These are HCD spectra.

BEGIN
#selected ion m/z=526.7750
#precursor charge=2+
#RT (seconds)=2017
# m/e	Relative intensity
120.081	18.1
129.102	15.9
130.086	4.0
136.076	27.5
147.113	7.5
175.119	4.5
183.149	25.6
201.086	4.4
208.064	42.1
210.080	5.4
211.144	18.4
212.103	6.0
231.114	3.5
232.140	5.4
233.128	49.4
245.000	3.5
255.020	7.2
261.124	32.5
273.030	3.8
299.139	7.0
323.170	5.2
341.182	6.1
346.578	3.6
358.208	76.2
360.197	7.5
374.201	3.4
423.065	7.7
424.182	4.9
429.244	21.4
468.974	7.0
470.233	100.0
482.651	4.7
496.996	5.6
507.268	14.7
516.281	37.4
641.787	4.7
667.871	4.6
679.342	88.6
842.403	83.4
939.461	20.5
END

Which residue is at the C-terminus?
Lysine, i.e. K.

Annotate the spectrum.
mz,ion
147.113,y1 +K
358.208,y3 +PN
429.244,y4 +A
516.281,y5 +S
679.342,y6 +Y
842.403,y7 +Y
939.461,y8 +P
470.233,y8(2+)
211.144,b2 +LP
129.102,y1-H2O
130.086,y1-NH3
341.182,y3-NH3
183.149,a2
212.103,internal-PN
233.128,internal-PY-CO
261.124,internal-PY
136.076,Y immonium

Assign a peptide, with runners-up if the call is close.
LPYYSAPNK (confidence 99%)

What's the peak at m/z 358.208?
m/z 358.208 = y3; the last 3 residues (PNK), charge 1+.

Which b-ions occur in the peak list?
b2.